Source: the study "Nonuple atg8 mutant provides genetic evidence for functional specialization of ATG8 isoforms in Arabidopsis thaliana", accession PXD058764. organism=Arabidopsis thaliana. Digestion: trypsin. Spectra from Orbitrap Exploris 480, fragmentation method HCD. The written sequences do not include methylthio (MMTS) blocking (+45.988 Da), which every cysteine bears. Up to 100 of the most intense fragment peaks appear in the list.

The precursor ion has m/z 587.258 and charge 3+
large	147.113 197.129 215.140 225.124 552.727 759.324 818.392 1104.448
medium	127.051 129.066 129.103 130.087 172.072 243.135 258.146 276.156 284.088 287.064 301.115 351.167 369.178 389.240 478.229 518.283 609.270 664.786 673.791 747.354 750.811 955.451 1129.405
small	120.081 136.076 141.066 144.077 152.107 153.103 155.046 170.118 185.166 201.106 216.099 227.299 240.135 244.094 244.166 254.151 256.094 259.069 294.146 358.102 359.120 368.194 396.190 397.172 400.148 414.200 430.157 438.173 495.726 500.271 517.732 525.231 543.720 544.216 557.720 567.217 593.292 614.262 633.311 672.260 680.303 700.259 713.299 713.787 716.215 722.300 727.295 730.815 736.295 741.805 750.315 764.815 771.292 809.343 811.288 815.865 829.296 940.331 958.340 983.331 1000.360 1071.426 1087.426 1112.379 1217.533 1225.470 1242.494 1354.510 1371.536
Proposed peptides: {"ELGNEICHANDELEK": "99%"}
Chemical formula: C71H114N20O28S2 | Monoisotopic mass: 1758.7553 Da | Explained intensity: 67% | Backbone bonds with an ion: 14 of 14 | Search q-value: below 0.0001 | From protein: Transcription factor GTE6 (GTE6, Q9FT54) | Location: 234-248 | Organism: Arabidopsis thaliana | Measured neutral mass: 1758.752 Da | Residues whose order the peaks leave open: none
Matched peaks: a2 215.140; y7 818.392; y9++ 552.727; y13++ 759.324; b2-H2O 225.124; y1 147.113; y9 1104.448; y8++ 478.229; internal GN 172.072; internal GNE 301.115; y1-H2O 129.103; y8 955.451; y13-NH3++ 750.811; y1-NH3 130.087; y11-H2O++ 664.786; y2-H2O 258.146; y2 276.156; y10++ 609.270; y6 747.354; y11++ 673.791; b2 243.135; y4 518.283; internal CH 287.064; y3 389.240; b5-H2O 525.231; y12++ 730.815; internal NE 244.094; b12 1371.536; b11 1242.494; y9-NH3++ 544.216; b4-NH3 397.172; y5 633.311; y10 1217.533; internal CH-CO 259.069; y14++ 815.865; b11-NH3 1225.470; b4-H2O 396.190; b12-NH3 1354.510; y12-NH3++ 722.300; b4 414.200; internal CHA 358.102; internal ICH 400.148; internal GN-CO 144.077; y9-H2O++ 543.720; y4-H2O 500.271; y9-NH3 1087.426; internal NE-CO 216.099; internal NDE 359.120; internal HAND 438.173; internal ANDE 430.157; y13-H2O++ 750.315